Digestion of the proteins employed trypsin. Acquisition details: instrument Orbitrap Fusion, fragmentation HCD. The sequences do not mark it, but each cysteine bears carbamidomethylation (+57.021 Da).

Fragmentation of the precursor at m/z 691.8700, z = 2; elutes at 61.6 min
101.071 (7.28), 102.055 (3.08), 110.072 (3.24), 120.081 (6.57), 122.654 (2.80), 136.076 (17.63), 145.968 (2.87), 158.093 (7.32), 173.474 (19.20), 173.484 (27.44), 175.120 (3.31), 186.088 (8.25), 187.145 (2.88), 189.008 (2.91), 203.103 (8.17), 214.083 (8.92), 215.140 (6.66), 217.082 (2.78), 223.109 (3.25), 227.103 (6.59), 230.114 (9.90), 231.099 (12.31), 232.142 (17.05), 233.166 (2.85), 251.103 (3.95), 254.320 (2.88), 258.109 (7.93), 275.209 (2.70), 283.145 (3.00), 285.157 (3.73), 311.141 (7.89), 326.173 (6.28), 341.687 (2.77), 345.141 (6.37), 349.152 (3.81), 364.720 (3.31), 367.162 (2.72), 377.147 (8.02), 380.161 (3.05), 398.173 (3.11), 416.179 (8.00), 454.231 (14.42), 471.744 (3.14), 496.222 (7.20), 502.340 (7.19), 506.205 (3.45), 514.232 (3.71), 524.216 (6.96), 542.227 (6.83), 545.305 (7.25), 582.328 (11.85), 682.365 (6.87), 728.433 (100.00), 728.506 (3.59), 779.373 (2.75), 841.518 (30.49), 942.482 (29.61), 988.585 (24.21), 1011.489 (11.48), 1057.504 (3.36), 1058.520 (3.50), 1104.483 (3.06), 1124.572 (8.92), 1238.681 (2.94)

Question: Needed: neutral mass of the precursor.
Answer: Using (m/z − 1.00728) × 2, the mass is 1381.725 Da.

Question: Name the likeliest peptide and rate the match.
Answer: GSSYFIPEVQKK (99%)

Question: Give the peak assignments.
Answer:
m/z 728.433: y6
m/z 841.518: y7
m/z 988.585: y8
m/z 136.076: imm(Y)
m/z 454.231: int(PEVQ)
m/z 582.328: int(PEVQK)
m/z 214.083: b3-18
m/z 377.147: b4-18
m/z 101.071: imm(Q)
m/z 502.340: y4
m/z 524.216: b5-18
m/z 542.227: b5
m/z 120.081: imm(F)
m/z 326.173: int(PEV)
m/z 514.232: a5
m/z 364.720: y6^2
m/z 398.173: int(SYF)
m/z 102.055: imm(E)
m/z 380.161: int(SYF-18)
m/z 1238.681: y10
m/z 275.209: y2

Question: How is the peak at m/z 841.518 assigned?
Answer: Ion y7 is the peak at m/z 841.518: the last 7 residues (IPEVQKK), charge 1+.